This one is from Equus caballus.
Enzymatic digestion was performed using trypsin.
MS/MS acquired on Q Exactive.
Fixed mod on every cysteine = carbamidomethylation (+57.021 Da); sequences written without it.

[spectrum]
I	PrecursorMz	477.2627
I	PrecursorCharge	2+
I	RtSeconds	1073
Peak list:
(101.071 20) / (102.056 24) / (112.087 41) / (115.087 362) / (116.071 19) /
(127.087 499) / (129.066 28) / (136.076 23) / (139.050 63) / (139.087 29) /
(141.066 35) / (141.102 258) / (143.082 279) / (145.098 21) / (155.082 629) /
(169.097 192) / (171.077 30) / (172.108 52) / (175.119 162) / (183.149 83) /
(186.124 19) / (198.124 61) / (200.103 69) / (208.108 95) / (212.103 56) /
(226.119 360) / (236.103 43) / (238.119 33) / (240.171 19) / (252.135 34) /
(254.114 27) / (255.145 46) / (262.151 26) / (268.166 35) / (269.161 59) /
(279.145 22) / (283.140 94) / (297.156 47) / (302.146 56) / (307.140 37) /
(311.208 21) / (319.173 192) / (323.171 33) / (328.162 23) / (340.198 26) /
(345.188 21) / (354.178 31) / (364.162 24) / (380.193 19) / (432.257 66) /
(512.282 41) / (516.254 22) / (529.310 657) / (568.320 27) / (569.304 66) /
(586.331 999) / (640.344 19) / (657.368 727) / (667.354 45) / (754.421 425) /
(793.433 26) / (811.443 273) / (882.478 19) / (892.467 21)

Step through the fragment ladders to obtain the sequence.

The precursor m/z of 477.2627 at charge 2+ translates to a neutral mass of 952.511 Da.

From the C-terminus, the y series, with water plus one proton (19.018) as its origin:
y1 175.119: +156.101 = R
y2 262.151: +87.032 = S
y3 319.173: +57.022 = G
y4 432.257: +113.084 = L/I
y5 529.310: +97.053 = P
y6 586.331: +57.021 = G
y7 657.368: +71.037 = A
y8 754.421: +97.053 = P
y9 811.443: +57.022 = G
y10 882.478: +71.035 = A
How far from the last y ion to MH+? 71.04 = A

b ladder (N-terminus first), start = proton (1.007):
b2 143.082: +142.075 = perhaps A + A
b3 200.103: +57.021 = G
b4 297.156: +97.053 = P

The match is the peptide AAGPAGPIGSR. Its calculated mass is 952.509 Da. Caveat: nothing in these steps tells L from I.

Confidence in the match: high, 99%
Identified fragments:
y1: 175.119
y2: 262.151
y3: 319.173
y4: 432.257
y5: 529.310
y6: 586.331
y7: 657.368
y8: 754.421
y9: 811.443
y10: 882.478
b2: 143.082
b3: 200.103
b4: 297.156
y3-17: 302.146
y5-17: 512.282
y6-18: 568.320
y6-17: 569.304
y7-17: 640.344
y9-18: 793.433
b4-18: 279.145
a2: 115.087
a3: 172.108
a4: 269.161
int AG-28: 101.071
int GP-28: 127.087
int AG: 129.066
int PA-28: 141.102
int GP: 155.082
int PA: 169.097
int AGP: 226.119
int GPI: 268.166
int GPAG: 283.140
int PAGP: 323.171
R-17 immonium: 112.087